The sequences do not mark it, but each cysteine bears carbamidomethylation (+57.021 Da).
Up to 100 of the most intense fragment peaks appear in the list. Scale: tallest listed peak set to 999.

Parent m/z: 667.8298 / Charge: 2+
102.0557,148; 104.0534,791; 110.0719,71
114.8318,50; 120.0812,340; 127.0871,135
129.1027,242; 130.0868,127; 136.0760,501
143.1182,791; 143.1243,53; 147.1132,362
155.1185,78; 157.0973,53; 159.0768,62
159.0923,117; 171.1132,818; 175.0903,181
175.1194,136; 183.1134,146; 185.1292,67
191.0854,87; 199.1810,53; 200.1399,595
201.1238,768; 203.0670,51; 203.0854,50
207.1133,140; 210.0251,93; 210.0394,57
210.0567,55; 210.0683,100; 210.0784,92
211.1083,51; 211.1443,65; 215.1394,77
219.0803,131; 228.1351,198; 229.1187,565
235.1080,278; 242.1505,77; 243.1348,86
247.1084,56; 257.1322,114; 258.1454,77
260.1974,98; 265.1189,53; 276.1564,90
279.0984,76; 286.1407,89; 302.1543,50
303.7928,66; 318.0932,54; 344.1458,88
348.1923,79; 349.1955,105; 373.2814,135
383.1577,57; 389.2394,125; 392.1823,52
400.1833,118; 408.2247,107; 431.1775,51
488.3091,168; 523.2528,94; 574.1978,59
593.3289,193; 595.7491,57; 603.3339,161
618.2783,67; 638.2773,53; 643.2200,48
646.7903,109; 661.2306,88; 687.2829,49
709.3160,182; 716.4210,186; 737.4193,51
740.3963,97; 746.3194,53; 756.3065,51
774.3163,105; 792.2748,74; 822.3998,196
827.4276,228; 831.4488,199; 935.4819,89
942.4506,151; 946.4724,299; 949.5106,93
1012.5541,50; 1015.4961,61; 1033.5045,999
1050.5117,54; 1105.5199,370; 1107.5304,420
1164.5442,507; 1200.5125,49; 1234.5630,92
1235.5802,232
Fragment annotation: 147.11 is y(1); 260.20 is y(2); 373.28 is y(3); 488.31 is y(4); 603.33 is y(5); 716.42 is y(6); 831.45 is y(7); 946.47 is y(8); 1033.50 is y(9); 1164.54 is y(10); 1235.58 is y(11); 171.11 is b(2); 302.15 is b(3); 129.10 is y(1)-H2O; 130.09 is y(1)-NH3; 1015.50 is y(9)-H2O; 143.12 is a(2); 318.09 is int. SDN[Deamidated]; 344.15 is int. DN[Deamidated]L; 431.18 is int. SDN[Deamidated]L; 104.05 is imm(M)
Assignment: VAMSDN[Deamidated]LDDIIK
Estimated confidence: very strong, 99%
Chemical formula: C56H95N13O22S
Calculated mass: 1333.6435 Da
Precursor mass error: +1.1 ppm
Share of listed intensity explained: 38%
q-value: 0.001
Protein: Uncharacterized protein LOC116299197 (LOC116299197, A0A6P8I555)
Protein positions: 528-539
Order taken from the database: none

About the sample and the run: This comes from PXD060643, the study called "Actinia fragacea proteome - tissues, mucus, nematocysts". The sample was prepared from Actinia fragacea. The sample: extract: SDT buffer protein extract, trypsin digest. Protein digestion was performed with trypsin. Instrument: Q Exactive HF; fragmentation: HCD.